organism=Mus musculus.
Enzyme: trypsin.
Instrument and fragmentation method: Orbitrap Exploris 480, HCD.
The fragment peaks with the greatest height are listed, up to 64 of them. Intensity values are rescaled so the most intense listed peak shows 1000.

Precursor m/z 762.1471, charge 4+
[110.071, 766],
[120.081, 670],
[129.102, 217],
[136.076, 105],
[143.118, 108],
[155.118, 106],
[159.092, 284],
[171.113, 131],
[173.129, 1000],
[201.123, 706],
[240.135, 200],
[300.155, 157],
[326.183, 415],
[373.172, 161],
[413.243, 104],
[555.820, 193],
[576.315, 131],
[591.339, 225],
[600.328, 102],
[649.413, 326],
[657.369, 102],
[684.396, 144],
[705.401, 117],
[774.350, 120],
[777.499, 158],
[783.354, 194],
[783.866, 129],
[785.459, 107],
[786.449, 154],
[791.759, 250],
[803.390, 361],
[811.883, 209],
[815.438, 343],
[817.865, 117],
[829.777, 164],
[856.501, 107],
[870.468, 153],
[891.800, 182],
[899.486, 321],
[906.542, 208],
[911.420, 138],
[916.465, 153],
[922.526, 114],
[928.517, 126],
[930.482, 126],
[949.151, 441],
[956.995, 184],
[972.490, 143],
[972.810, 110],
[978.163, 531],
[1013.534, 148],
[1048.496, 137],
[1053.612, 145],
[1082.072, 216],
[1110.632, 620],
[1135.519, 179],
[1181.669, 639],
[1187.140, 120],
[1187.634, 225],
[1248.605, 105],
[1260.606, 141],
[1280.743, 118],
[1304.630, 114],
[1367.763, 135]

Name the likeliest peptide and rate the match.
LSGDWNPLHIDPDFASVAGFEKPILHGL - 0.99

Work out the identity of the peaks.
{"immonium H": 110.071, "immonium F": 120.081, "immonium W": 159.092, "y2-H2O": 171.113, "a2": 173.129, "b2": 201.123, "b3-H2O": 240.135, "y3": 326.183, "b4": 373.172, "y10 2+": 555.820, "int. PLHID": 576.315, "y11 2+": 591.339, "y13 2+": 684.396, "y7": 777.499, "y22 3+": 791.759, "y23 3+": 829.777, "y24 3+": 891.800, "y17 2+": 899.486, "y8": 906.542, "y26 3+": 949.151, "y18 2+": 956.995, "y27 3+": 978.163, "y19 2+": 1013.534, "y9": 1053.612, "y20 2+": 1082.072, "y10": 1110.632, "y11": 1181.669, "y22 2+": 1187.140, "y22 2+ M+1": 1187.634, "b11": 1248.605, "y12": 1280.743, "y13": 1367.763}